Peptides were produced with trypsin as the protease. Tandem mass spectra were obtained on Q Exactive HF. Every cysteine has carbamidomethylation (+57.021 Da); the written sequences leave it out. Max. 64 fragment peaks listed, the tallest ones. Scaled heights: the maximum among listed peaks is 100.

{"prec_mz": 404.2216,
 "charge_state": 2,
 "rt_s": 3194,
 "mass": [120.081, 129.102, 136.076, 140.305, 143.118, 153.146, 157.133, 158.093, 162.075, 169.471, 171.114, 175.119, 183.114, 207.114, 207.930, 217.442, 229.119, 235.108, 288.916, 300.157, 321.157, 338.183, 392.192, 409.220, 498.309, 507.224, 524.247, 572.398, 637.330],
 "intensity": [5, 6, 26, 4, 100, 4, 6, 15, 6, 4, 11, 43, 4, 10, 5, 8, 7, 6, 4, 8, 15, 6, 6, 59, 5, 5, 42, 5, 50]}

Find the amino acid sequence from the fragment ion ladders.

The precursor, m/z 404.2216 with charge state 2+, has neutral mass 806.429 Da.

In the y series, reading runs from the C-terminus and begins at water plus a proton (19.018):
y1 175.119: +156.101 = R
y2 338.183: +163.064 = Y
y3 409.220: +71.037 = A
y4 524.247: +115.027 = D
y5 637.330: +113.083 = L/I
Taking the last y ion from MH+ leaves 170.11 = a gap that may be A + V, or G + L/I (this step gives no order)

Sequence with mass gaps: <gap 170.11>LDAYR. Leu and Ile weigh the same, so both are written L.

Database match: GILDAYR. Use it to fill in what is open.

170.11 = GI (calculated 170.106)
The whole peptide comes to 806.429 Da, against 806.429 measured.

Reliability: near certain
Fragment ions: {"136.076": "immonium Y", "143.118": "a2+", "158.093": "y1-NH3+", "171.114": "b2+", "175.119": "y1+", "207.114": "internal AY-CO", "229.119": "internal LD", "235.108": "internal AY", "300.157": "internal LDA", "321.157": "y2-NH3+", "338.183": "y2+", "392.192": "y3-NH3+", "409.220": "y3+", "507.224": "y4-NH3+", "524.247": "y4+", "637.330": "y5+"}